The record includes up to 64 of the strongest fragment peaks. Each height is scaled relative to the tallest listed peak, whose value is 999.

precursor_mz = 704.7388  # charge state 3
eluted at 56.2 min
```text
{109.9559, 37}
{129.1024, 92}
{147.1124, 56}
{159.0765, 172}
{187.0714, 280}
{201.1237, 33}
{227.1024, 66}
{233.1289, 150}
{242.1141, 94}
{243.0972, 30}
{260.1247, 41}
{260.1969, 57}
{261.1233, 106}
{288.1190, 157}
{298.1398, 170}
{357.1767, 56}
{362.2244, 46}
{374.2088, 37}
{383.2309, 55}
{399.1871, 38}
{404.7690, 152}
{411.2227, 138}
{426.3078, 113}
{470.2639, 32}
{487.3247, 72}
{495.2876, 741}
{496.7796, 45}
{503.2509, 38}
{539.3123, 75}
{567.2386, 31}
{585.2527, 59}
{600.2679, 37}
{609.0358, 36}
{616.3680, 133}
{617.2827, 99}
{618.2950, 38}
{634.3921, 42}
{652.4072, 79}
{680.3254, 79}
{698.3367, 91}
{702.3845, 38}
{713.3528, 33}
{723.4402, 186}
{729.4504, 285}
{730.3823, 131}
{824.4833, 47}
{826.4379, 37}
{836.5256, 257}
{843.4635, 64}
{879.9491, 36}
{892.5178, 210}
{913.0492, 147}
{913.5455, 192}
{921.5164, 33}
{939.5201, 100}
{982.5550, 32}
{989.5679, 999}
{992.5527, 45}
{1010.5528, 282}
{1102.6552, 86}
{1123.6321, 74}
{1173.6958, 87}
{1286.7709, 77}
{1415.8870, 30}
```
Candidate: DATPEAIKLAIPYIENILK
Reliability: 99%
Modifications: none; Calculated mass: 2111.1878 Da; Mass error: +3.2 ppm; Matched intensity: 81%; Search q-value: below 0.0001; Source protein: DNA polymerase I (polA, F0RC33); Residues: 82-100; Order not fixed by the main ion series: D1-A2, P4-A6, N16-I17
Identified fragments:
```text
{109.9559, 37} (?)
{129.1024, 92} (y1-H2O)
{147.1124, 56} (y1)
{159.0765, 172} (a2)
{187.0714, 280} (b2)
{201.1237, 33} (?)
{227.1024, 66} (internal PE)
{233.1289, 150} (internal PY-CO)
{242.1141, 94} (?)
{243.0972, 30} (?)
{260.1247, 41} (a3)
{260.1969, 57} (y2)
{261.1233, 106} (internal PY)
{288.1190, 157} (b3)
{298.1398, 170} (internal PEA)
{357.1767, 56} (internal IEN)
{362.2244, 46} (?)
{374.2088, 37} (internal IPY)
{383.2309, 55} (?)
{399.1871, 38} (internal ATPE)
{404.7690, 152} (?)
{411.2227, 138} (internal PEAI)
{426.3078, 113} (internal AIKL)
{470.2639, 32} (b9^2+)
{487.3247, 72} (y4)
{495.2876, 741} (y8^2+)
{496.7796, 45} (b10-H2O^2+)
{503.2509, 38} (internal PYIE)
{539.3123, 75} (?)
{567.2386, 31} (b6-H2O)
{585.2527, 59} (b6)
{600.2679, 37} (?)
{609.0358, 36} (y16^3+)
{616.3680, 133} (y5)
{617.2827, 99} (?)
{618.2950, 38} (?)
{634.3921, 42} (?)
{652.4072, 79} (internal PEAIKL)
{680.3254, 79} (b7-H2O)
{698.3367, 91} (b7)
{702.3845, 38} (?)
{713.3528, 33} (?)
{723.4402, 186} (?)
{729.4504, 285} (y6)
{730.3823, 131} (internal PYIENI)
{824.4833, 47} (?)
{826.4379, 37} (b8)
{836.5256, 257} (?)
{843.4635, 64} (?)
{879.9491, 36} (?)
{892.5178, 210} (y7)
{913.0492, 147} (y16^2+)
{913.5455, 192} (y16^2+ 13C)
{921.5164, 33} (b9-H2O)
{939.5201, 100} (b9)
{982.5550, 32} (a10)
{989.5679, 999} (y8)
{992.5527, 45} (b10-H2O)
{1010.5528, 282} (b10)
{1102.6552, 86} (y9)
{1123.6321, 74} (b11)
{1173.6958, 87} (y10)
{1286.7709, 77} (y11)
{1415.8870, 30} (?)
```

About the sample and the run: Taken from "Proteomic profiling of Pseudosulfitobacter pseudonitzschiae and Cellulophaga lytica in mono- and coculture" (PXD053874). The study's record names Cellulophaga lytica and Pseudosulfitobacter pseudonitzschiae. The sample: material: cells from agar colonies; medium: RMAR agar (1.2% agar). Cleavage enzyme: trypsin. MS2 spectra: HCD, acquired on Orbitrap Exploris 480.